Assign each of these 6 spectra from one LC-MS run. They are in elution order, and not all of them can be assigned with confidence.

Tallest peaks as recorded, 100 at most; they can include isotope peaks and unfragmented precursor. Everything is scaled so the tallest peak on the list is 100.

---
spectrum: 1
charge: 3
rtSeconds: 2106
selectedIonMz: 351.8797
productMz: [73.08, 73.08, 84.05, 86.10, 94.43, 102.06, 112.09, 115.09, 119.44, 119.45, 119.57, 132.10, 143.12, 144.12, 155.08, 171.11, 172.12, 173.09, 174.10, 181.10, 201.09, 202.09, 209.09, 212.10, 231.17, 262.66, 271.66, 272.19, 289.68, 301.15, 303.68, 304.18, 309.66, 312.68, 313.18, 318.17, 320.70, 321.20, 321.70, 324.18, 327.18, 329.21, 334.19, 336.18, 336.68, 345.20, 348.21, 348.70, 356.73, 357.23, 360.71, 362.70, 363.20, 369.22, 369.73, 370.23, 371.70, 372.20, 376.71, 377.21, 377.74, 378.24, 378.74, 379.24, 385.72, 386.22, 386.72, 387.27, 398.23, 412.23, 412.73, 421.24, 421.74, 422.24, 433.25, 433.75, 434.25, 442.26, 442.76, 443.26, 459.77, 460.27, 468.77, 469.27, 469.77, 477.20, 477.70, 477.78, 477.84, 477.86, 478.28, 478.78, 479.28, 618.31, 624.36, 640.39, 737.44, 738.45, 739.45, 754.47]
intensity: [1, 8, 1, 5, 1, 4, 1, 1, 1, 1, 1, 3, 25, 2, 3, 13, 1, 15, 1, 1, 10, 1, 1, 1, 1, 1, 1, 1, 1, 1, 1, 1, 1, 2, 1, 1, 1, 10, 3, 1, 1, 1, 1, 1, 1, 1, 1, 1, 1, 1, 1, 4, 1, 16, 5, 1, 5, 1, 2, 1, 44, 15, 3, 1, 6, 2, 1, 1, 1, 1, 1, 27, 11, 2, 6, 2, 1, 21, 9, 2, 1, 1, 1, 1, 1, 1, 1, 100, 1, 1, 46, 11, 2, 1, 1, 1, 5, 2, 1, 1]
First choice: VAEPNRRVL [confident]
Modified residues: none
Backbone bonds with an ion: 8 of 8
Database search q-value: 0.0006
From protein: Leucine-rich repeat-containing protein 41 (LRRC41, Q15345)
Fragment matches:
- imm E-H2O, 84.05
- imm L/I, 86.10
- imm E, 102.06
- imm R-NH3, 112.09
- y1, 132.10
- a2, 143.12
- a2 iso1, 144.12
- b2, 171.11
- b2 iso1, 172.12
- internal-AE-CO, 173.09
- internal-AE-CO iso1, 174.10
- internal-AE, 201.09
- internal-AE iso1, 202.09
- internal-PN, 212.10
- y2, 231.17
- y4++, 272.19
- y5-NH3++, 320.70
- y5++, 329.21
- y6-NH3++, 369.22
- y6-NH3++ iso1, 369.73
- y6-NH3++ iso2, 370.23
- y6++, 377.74
- y6++ iso1, 378.24
- y6++ iso2, 378.74
- y6++ iso3, 379.24
- y3, 387.27
- b7++, 412.23
- y7-H2O++, 433.25
- y7-H2O++ iso1, 433.75
- y7-H2O++ iso2, 434.25
- y7++, 442.26
- y7++ iso1, 442.76
- y7++ iso2, 443.26
- y8-H2O++, 468.77
- y8-NH3++, 469.27
- y8-NH3++ iso1, 469.77
- y8++, 477.78
- y8++ iso1, 478.28
- y8++ iso2, 478.78
- y8++ iso3, 479.28
- y5-NH3, 640.39
- y6-NH3, 737.44
- y6-NH3 iso1, 738.45
- y6-NH3 iso2, 739.45
- y6, 754.47

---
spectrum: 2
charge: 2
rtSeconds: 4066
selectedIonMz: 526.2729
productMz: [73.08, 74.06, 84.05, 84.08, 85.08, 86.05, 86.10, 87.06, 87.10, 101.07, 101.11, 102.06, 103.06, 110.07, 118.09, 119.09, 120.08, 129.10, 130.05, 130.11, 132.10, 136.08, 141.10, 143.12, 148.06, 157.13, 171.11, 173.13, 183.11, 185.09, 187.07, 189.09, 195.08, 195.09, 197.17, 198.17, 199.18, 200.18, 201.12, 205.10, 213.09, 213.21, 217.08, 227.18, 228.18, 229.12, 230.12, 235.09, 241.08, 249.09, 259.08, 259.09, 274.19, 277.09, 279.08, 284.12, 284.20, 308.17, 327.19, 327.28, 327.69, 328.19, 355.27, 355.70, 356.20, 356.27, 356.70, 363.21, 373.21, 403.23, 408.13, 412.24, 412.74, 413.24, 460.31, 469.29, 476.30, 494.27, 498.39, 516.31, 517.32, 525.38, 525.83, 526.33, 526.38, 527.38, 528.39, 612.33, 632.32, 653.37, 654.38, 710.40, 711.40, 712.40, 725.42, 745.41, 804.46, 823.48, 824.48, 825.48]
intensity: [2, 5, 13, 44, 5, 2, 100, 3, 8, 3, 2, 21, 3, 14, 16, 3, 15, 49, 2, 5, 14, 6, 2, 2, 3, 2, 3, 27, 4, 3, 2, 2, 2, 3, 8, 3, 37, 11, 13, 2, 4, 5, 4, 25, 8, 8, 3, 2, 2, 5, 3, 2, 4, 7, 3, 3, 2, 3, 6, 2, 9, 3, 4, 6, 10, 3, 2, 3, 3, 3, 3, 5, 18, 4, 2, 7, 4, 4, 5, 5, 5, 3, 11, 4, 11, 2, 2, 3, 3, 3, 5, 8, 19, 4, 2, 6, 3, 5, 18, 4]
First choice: M(ox)ETDVKSLI [confident]
Modified residues: oxidation on M1
Backbone bonds with an ion: 3 of 8
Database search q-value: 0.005
From protein: Cullin-7 (CUL7, Q14999)
Fragment matches:
- imm T, 74.06
- imm E-H2O, 84.05
- imm K-NH3, 84.08
- imm K-NH3 iso1, 85.08
- imm L/I, 86.10
- imm L/I iso1, 87.10
- imm K, 101.11
- imm E, 102.06
- imm E iso1, 103.06
- y1, 132.10
- b2-CH4SO, 213.09
- a2, 249.09
- b2-H2O, 259.08
- b2, 277.09
- y4, 460.31
- precursor-CH4SO++, 494.27
Probable co-eluting peptide: LLIGHLERV [z=2] - y1 118.09, b2 227.18, y2 274.19, y3 403.23, y4 516.31, y5 653.37, y6 710.40, y7 823.48

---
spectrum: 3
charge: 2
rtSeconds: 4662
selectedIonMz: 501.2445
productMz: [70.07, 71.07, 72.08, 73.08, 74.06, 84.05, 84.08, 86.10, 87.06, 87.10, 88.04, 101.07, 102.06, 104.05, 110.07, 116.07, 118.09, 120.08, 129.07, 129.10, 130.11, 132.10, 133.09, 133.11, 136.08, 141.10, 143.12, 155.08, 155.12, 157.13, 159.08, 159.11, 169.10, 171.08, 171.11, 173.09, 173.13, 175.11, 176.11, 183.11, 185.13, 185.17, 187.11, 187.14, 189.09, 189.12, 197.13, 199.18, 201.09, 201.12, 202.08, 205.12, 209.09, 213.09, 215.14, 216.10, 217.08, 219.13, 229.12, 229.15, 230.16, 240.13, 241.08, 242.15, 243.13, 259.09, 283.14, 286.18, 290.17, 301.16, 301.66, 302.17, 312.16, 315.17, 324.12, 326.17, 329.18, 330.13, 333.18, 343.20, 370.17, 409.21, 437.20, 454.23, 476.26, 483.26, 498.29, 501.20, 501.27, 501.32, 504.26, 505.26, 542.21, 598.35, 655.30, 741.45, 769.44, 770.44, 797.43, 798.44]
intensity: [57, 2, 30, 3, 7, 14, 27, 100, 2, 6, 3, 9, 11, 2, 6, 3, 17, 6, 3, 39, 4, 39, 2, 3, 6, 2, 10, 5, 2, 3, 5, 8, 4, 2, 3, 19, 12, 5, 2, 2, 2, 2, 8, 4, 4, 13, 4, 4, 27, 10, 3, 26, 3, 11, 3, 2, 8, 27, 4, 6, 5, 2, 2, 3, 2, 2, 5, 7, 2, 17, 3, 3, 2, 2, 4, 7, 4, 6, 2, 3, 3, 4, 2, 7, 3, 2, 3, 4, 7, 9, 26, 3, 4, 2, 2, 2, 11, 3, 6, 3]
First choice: AEEPDLQSL [confident]
Modified residues: none
Backbone bonds with an ion: 6 of 8
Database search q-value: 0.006
From protein: Zinc finger protein 335 (ZNF335, Q9H4Z2)
Fragment matches:
- imm P, 70.07
- imm P iso1, 71.07
- imm E-H2O, 84.05
- imm L/I, 86.10
- imm L/I iso1, 87.10
- imm D, 88.04
- imm Q, 101.07
- imm E, 102.06
- y1, 132.10
- y1 iso1, 133.11
- a2, 173.09
- b2, 201.09
- y2-H2O, 201.12
- y2, 219.13
- internal-PDL, 326.17
- y3-H2O, 329.18
- b3, 330.13
- internal-PDLQ, 454.23
- b5, 542.21
- b6, 655.30

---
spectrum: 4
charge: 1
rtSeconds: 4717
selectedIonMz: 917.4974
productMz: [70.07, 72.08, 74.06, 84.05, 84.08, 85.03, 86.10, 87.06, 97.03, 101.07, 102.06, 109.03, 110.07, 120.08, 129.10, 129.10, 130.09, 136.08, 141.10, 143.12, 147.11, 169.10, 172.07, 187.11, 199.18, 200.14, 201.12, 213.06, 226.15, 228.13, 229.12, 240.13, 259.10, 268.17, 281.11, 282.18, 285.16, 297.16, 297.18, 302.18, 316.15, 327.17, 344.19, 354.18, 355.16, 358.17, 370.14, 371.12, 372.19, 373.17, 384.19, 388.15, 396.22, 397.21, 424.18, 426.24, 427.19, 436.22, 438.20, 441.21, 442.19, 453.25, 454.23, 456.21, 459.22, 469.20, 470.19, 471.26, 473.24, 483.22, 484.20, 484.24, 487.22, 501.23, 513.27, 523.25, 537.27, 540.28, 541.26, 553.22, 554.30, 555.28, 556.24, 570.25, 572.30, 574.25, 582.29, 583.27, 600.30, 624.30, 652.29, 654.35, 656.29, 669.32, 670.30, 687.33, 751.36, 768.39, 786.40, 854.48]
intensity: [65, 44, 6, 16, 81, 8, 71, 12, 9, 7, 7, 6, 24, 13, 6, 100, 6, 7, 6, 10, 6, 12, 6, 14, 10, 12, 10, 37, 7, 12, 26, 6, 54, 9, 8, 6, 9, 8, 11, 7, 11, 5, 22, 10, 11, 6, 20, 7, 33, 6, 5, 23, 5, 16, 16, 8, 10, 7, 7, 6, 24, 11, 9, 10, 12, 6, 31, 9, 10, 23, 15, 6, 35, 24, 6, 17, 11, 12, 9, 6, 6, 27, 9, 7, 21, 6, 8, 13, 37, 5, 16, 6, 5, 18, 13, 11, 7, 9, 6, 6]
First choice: VESGNISVL [tentative]; KENDLSVL [tentative]
Different peptides fit this precursor.
Fragment matches (top candidate):
- imm V, 72.08
- imm E-H2O, 84.05
- imm L/I, 86.10
- imm N, 87.06
- imm E, 102.06
- a2, 201.12
- b2, 229.12
- internal-SGN, 259.10
- internal-GNI, 285.16
- b3, 316.15
- b4-H2O, 355.16
- internal-SGNI, 372.19
- b4, 373.17
- internal-ESGN, 388.15
- a5, 459.22
- b5-H2O, 469.20
- b5-NH3, 470.19
- b5, 487.22
- a6, 572.30
- b6-H2O, 582.29
- b6-NH3, 583.27
- b6, 600.30
- b7-H2O, 669.32
- b7-NH3, 670.30
- b7, 687.33
- b8-H2O, 768.39
- b8, 786.40

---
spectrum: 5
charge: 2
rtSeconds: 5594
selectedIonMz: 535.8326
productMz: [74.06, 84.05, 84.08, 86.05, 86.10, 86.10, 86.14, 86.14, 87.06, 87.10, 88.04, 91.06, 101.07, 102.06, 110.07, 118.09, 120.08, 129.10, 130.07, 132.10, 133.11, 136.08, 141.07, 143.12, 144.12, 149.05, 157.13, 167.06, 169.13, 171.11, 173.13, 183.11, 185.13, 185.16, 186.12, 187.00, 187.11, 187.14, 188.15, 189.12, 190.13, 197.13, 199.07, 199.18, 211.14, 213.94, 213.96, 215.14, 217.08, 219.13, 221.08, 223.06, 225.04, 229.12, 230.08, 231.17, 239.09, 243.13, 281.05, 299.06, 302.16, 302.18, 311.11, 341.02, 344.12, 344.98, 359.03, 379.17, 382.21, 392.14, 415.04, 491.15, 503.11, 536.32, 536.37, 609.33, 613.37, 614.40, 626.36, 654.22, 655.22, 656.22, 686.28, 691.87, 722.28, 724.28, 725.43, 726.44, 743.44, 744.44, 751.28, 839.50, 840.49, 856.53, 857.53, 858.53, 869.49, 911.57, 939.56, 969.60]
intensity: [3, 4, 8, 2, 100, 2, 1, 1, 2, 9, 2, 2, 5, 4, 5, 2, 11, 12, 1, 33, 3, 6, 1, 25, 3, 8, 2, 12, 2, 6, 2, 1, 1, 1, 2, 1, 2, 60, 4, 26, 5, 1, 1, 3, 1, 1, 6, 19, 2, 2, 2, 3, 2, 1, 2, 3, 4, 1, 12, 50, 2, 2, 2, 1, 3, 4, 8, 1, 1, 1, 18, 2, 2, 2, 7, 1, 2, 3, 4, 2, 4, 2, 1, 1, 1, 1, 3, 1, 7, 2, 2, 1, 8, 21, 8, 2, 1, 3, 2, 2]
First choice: TLLERINVI [confident]
Modified residues: none
Backbone bonds with an ion: 7 of 8
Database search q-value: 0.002
From protein: Erythroid differentiation-related factor 1 (EDRF1, Q3B7T1)
Fragment matches:
- a1, 74.06
- imm E-H2O, 84.05
- imm L/I, 86.10
- imm N, 87.06
- imm E, 102.06
- y1, 132.10
- y1 iso1, 133.11
- a2, 187.14
- a2 iso1, 188.15
- b2-H2O, 197.13
- b2, 215.14
- y2, 231.17
- internal-LE, 243.13
- b5, 613.37
- y5, 614.40
- y6-H2O, 725.43
- y6, 743.44
- y6 iso1, 744.44
- y7-NH3, 839.50
- b7, 840.49
- y7, 856.53
- y7 iso1, 857.53
- y7 iso2, 858.53
- a8, 911.57
- b8, 939.56
- y8, 969.60

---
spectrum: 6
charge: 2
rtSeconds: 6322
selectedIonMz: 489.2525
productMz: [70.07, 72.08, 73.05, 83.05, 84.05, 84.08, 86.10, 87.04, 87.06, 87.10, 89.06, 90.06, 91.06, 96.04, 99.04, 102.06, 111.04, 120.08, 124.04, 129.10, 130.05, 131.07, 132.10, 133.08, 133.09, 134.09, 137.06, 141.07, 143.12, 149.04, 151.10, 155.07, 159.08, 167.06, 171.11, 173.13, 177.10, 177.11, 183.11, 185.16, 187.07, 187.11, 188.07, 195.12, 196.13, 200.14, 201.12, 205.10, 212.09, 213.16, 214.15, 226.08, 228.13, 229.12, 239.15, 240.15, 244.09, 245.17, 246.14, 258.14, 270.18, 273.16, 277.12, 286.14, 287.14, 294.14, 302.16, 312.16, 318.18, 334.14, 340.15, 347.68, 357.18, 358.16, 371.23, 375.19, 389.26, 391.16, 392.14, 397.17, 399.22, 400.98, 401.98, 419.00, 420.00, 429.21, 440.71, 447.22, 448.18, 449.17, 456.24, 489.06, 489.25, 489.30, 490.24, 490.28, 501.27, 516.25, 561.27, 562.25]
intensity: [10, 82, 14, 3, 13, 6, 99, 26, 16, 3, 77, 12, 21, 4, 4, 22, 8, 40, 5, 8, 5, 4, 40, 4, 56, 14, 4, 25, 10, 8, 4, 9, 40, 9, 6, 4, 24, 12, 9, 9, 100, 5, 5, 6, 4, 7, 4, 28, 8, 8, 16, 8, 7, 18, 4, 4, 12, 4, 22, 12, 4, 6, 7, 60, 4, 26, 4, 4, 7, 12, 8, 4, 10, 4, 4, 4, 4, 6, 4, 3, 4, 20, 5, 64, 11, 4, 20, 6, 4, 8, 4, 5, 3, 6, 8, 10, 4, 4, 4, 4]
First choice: GEVLGFENL [confident]
Modified residues: none
Backbone bonds with an ion: 7 of 8
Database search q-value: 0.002
From protein: Importin-9 (IPO9, Q96P70)
Fragment matches:
- imm V, 72.08
- imm E-H2O, 84.05
- imm L/I, 86.10
- imm N, 87.06
- imm L/I iso1, 87.10
- imm E, 102.06
- imm F, 120.08
- y1, 132.10
- a2, 159.08
- b2, 187.07
- b2 iso1, 188.07
- y2-H2O, 228.13
- y2-NH3, 229.12
- y2, 246.14
- a3, 258.14
- internal-VLG, 270.18
- b3, 286.14
- b3 iso1, 287.14
- internal-LGF, 318.18
- internal-GFE, 334.14
- y3-H2O, 357.18
- y3-NH3, 358.16
- a4, 371.23
- y3, 375.19
- internal-FEN, 391.16
- b4, 399.22
- internal-LGFE, 447.22
- internal-GFEN, 448.18
- b5, 456.24
- precursor++, 489.25
- y5-H2O, 561.27
- y5-NH3, 562.25

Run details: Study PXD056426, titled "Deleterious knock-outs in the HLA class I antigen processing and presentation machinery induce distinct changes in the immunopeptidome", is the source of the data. Derived from Homo sapiens. Sample conditions: strain: HAP1; material: cultured cells; extract: HLA class I immunopeptides (W6/32 immunoprecipitation). Proteolytic digestion was not part of the sample preparation. For these measurements the instrument was Q Exactive HF and fragmentation was done by HCD.